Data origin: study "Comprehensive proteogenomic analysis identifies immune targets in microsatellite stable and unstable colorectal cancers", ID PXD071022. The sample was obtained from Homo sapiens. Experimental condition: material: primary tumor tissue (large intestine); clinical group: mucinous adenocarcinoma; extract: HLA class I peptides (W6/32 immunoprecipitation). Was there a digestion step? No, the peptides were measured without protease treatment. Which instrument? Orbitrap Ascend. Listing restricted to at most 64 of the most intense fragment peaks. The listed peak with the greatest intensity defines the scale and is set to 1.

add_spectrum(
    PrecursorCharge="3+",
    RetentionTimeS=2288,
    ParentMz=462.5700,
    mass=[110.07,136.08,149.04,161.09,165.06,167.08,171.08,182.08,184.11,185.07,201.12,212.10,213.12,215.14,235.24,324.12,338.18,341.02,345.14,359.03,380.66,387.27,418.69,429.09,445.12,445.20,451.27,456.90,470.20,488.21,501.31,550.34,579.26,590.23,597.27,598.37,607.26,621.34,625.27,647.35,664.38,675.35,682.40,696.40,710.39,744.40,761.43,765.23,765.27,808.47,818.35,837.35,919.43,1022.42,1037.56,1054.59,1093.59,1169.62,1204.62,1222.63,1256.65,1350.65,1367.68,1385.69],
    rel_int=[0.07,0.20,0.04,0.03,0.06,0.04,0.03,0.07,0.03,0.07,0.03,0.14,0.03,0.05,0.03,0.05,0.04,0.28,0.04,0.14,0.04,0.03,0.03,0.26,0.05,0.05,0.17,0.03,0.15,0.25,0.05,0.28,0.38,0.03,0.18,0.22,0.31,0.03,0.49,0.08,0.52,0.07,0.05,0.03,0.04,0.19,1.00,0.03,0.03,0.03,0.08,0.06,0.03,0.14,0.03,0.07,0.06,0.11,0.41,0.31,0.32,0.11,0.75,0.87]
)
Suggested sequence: ESDRHPNVLRY - 0.99
PTMs: none; Chemical formula: C59H92N20O19; Calculated monoisotopic mass: 1384.6848 Da; Intensity explained: 61%; Bonds covered: 10 of 10; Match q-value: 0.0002; Precursor neutral mass: 1384.688 Da
Peak identities: {"761.43": "y6", "1385.69": "parent", "664.38": "y5", "625.27": "b5", "1204.62": "b10", "1256.65": "y10", "607.26": "b5-H2O", "550.34": "y4", "488.21": "b4", "136.08": "imm Y", "744.40": "y6-NH3", "597.27": "a5", "451.27": "y3", "470.20": "b4-H2O", "212.10": "internal PN", "1169.62": "y9", "647.35": "y5-NH3", "818.35": "b7-H2O", "110.07": "imm H", "182.08": "y1", "1054.59": "y8", "338.18": "y2", "418.69": "b7++", "184.11": "internal PN-CO", "1037.56": "y8-NH3"}